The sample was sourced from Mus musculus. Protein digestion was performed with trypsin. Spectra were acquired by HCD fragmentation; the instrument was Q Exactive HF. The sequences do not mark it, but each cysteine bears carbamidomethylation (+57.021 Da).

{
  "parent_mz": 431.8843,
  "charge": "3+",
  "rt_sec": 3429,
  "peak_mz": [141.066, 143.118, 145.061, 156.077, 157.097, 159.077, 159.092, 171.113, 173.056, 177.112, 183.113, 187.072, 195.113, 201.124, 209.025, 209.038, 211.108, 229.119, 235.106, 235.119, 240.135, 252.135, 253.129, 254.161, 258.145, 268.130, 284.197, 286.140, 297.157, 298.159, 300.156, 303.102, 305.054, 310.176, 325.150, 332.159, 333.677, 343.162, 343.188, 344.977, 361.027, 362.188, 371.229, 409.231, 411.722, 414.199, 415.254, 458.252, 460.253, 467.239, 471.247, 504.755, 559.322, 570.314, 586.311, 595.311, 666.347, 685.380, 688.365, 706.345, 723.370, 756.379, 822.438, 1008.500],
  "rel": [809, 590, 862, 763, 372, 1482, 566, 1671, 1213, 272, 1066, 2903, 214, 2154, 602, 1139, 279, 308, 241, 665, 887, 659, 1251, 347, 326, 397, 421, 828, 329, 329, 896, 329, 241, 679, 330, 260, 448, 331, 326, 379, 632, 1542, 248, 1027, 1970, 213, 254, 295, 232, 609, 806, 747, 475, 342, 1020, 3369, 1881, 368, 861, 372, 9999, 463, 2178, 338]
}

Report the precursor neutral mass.
1292.631 Da, which is the difference m/z − 1.00728 multiplied by 3.

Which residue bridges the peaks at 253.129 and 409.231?
Gap 156.102: arginine (R), residue mass 156.101.

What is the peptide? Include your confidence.
GDLGEVGAWRPH 0.99

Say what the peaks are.
723.370 is y6, 595.311 is y4, 187.072 is GE internal, 822.438 is y7, 201.124 is DL-CO internal, 411.722 is y7²⁺, 666.347 is y5, 171.113 is LG internal, 362.188 is y6²⁺, 159.077 is GE-CO internal, 253.129 is y2, 173.056 is b2, 409.231 is y3, 300.156 is LGE internal, 145.061 is a2, 286.140 is b3, 471.247 is GAWR internal, 156.077 is y1, 504.755 is y9²⁺, 235.119 is y2-H2O, 467.239 is y8-H2O²⁺, 143.118 is LG-CO internal, 159.092 is imm W, 333.677 is y5²⁺, 268.130 is b3-H2O, 157.097 is VG internal, 706.345 is y6-NH3, 254.161 is RP internal, 1008.500 is y9, 343.162 is b4, 325.150 is b4-H2O, 298.159 is y4²⁺, 343.188 is WR internal, 258.145 is a3, 229.119 is DL internal

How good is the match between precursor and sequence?
Since the calculated m/z is 431.8827, the error works out to +3.8 ppm.